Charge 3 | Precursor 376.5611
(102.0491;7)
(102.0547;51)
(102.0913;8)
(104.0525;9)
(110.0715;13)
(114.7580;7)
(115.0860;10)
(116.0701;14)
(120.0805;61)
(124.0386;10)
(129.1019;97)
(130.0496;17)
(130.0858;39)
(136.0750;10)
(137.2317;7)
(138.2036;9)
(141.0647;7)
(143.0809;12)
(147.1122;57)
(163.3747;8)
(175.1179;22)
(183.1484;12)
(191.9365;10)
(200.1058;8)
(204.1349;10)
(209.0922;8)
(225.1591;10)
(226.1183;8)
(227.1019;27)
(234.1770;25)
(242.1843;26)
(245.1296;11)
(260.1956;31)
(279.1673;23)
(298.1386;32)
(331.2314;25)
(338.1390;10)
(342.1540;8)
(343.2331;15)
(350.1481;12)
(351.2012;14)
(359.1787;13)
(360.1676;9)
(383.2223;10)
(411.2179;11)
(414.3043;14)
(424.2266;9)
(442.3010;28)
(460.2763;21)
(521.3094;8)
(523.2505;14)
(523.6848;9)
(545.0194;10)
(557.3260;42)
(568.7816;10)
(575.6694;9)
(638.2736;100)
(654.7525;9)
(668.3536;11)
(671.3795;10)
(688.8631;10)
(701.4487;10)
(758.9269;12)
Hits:
  KLTVEPEALK: 0.99
Mods: none | Elemental formula: C51H90N12O16 | Monoisotopic mass: 1126.6598 Da | Intensity explained: 44% | Bonds covered: 8 of 9 | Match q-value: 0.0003 | Observed mass: 1126.661 Da
Peak annotations:
ion	m/z
y1 +K	147.11
y2 +L	260.20
y3 +A	331.23
y4 +E	460.28
y5 +P	557.33
y5++	279.17
b2 +KL	242.18
b3 +T	343.23
b4 +V	442.30
y1-H2O	129.10
y1-NH3	130.09
y6-H2O	668.35
b2-NH3	225.16
a4	414.30
int. PEA	298.14
imm. E	102.05

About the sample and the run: The specimen is from Blautia producta ATCC 27340 = DSM 2950. Sample conditions: strain: DSM 2950; genome: CP039126; material: cells; time: exponential phase; medium: YCFA; extract: low-molecular-weight fraction, basic depletion (ACN/TEAB). Protease: trypsin. Fragmentation type: HCD.